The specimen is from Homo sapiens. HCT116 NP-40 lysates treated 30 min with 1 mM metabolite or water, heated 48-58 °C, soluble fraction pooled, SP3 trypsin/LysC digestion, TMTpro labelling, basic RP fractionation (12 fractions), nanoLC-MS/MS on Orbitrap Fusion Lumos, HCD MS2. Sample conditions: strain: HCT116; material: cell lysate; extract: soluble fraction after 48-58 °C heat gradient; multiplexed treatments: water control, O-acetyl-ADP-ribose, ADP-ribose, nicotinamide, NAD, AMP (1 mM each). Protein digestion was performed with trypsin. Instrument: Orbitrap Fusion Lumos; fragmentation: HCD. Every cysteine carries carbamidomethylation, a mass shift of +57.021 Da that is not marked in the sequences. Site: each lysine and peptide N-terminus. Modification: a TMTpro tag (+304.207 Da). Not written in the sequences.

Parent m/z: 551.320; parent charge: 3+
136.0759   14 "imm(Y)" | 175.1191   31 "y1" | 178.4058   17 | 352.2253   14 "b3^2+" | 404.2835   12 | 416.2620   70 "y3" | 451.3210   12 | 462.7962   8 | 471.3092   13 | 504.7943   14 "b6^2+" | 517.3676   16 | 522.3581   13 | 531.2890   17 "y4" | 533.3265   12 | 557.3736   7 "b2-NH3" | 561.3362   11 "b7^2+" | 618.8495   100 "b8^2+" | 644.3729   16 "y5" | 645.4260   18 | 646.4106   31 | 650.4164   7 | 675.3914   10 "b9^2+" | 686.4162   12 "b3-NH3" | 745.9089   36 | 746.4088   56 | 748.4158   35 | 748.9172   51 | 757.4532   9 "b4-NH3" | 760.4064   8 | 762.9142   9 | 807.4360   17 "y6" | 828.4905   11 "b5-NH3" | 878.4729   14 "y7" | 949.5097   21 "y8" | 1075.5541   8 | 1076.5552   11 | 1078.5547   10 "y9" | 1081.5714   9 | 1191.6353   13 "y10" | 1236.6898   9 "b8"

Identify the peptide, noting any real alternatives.
RLEAAYLDLQR (confidence 99%)

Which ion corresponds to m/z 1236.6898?
m/z: 1236.6898 | Ion: b8 | Description: the first 8 residues (RLEAAYLD), charge 1+

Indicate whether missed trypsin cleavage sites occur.
1 missed, following R1.

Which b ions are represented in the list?
b3, b6, b7, b8 and b9.